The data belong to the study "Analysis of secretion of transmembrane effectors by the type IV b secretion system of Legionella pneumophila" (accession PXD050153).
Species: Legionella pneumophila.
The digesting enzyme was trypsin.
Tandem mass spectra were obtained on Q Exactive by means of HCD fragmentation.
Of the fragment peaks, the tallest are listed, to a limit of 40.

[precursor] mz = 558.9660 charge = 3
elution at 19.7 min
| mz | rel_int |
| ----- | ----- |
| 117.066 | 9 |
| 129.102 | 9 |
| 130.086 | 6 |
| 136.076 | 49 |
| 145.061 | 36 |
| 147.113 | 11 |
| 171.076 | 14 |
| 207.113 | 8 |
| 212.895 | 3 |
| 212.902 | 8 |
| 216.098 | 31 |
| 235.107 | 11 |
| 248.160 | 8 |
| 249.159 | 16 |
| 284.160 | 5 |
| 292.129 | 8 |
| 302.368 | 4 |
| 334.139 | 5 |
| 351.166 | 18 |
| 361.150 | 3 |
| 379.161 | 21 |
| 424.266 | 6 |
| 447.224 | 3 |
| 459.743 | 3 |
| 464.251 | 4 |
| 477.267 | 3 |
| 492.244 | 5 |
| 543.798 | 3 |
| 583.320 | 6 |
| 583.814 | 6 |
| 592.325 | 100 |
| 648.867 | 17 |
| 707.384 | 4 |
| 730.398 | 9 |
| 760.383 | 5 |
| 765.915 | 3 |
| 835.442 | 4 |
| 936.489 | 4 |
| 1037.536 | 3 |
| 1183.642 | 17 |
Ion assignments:
* 147.113 = y1
* 248.160 = y2
* 477.267 = y4
* 760.383 = y7
* 543.798 = y10^2+
* 1183.642 = y11
* 592.325 = y11^2+
* 648.867 = y12^2+
* 730.398 = y13^2+
* 765.915 = y14^2+
* 145.061 = b2
* 216.098 = b3
* 379.161 = b4
* 492.244 = b5
* 129.102 = y1-H2O
* 130.086 = y1-NH3
* 583.320 = y11-H2O^2+
* 583.814 = y11-NH3^2+
* 361.150 = b4-H2O
* 117.066 = a2
* 351.166 = a4
* 464.251 = a5
* 207.113 = internal AY-CO
* 235.107 = internal AY
* 292.129 = internal GAY
* 424.266 = internal PGIR
* 136.076 = imm(Y)
Assignment: SGAYIPGIRPGEQTTK 0.99
Calculated monoisotopic mass: 1673.8737 Da
Precursor mass error: +1.5 ppm
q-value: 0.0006
Source protein: Protein translocase subunit SecY (secY, A0A2S6FBB3)
Taxon: Legionella pneumophila
Observed mass: 1673.876 Da